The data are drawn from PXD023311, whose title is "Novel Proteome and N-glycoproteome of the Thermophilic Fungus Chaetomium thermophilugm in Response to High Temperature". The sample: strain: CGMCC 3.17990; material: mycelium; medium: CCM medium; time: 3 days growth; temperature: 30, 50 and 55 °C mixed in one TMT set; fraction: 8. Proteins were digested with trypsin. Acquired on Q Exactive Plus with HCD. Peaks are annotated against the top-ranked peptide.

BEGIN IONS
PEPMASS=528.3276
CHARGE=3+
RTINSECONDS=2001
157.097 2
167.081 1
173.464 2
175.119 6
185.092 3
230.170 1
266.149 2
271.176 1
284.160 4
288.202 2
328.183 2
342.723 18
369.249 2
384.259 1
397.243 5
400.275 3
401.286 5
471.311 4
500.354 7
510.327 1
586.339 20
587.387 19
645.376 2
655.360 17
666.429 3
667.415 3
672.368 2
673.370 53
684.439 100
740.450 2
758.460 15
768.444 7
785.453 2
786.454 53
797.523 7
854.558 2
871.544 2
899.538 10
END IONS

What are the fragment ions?
- 684.439: y6
- 673.370: b5
- 786.454: b6
- 586.339: b4
- 587.387: y5
- 342.723: y6^2
- 655.360: b5-H2O
- 758.460: a6
- 899.538: b7
- 797.523: y7
- 768.444: b6-H2O
- 500.354: y4
- 175.119: y1
- 401.286: y3
- 397.243: internal LPSV
- 471.311: b3
- 284.160: internal PSV
- 185.092: internal PS
- 667.415: y6-NH3
- 666.429: y6-H2O
- 400.275: b2
- 645.376: a5
- 157.097: internal PS-CO
- 871.544: a7
- 266.149: internal PSV-H2O
- 288.202: y2
- 271.176: y2-NH3
- 384.259: y3-NH3
- 510.327: internal PSVLI
- 167.081: internal PS-H2O
- 230.170: whole tag

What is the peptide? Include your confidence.
[+229.1629]-GLADSLLPSVLIR [very strong, 99%]

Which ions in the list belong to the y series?
y1, y2, y3, y4, y5, y6 and y7.

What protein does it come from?
Bromo domain-containing protein (CTHT_0058510, G0SCV5, Chaetomium thermophilum), residues 537 to 549.